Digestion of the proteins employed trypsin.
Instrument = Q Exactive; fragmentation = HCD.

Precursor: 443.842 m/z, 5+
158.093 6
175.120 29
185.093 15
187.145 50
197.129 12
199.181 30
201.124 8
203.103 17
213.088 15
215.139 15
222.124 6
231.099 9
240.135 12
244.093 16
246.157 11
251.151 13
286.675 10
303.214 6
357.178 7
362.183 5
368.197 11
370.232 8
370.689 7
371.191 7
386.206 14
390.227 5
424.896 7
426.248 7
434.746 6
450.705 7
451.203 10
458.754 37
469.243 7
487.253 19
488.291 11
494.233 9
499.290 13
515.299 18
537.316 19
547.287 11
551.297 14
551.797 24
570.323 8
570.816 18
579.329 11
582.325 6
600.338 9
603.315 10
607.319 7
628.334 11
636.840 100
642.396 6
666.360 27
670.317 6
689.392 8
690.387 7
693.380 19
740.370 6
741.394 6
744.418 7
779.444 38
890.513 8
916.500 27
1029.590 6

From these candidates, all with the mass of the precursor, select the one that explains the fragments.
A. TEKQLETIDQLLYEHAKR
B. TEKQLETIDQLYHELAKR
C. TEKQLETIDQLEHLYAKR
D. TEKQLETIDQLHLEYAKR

Option D.

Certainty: very high, 99%
Matched peaks: 636.840 is y10++, 187.145 is int. TI-CO, 779.444 is y6, 458.754 is y7++, 175.120 is y1, 666.360 is y5, 916.500 is y7, 693.380 is y11++, 487.253 is b4, 537.316 is y4, 570.816 is y9-NH3++, 515.299 is y8++, 203.103 is a2, 244.093 is int. DQ, 215.139 is int. TI, 213.088 is b2-H2O, 386.206 is int. EKQ, 251.151 is int. LH, 499.290 is int. EKQL, 197.129 is int. TI-H2O, 579.329 is y9++, 368.197 is int. EKQ-H2O, 231.099 is b2, 600.338 is b5, 570.323 is y9-H2O++, 371.191 is int. QLE, 469.243 is b4-H2O, 424.896 is y10+++, 357.178 is int. IDQ, 1029.590 is y8, 158.093 is y1-NH3, 582.325 is b5-H2O, 303.214 is y2, 390.227 is y6++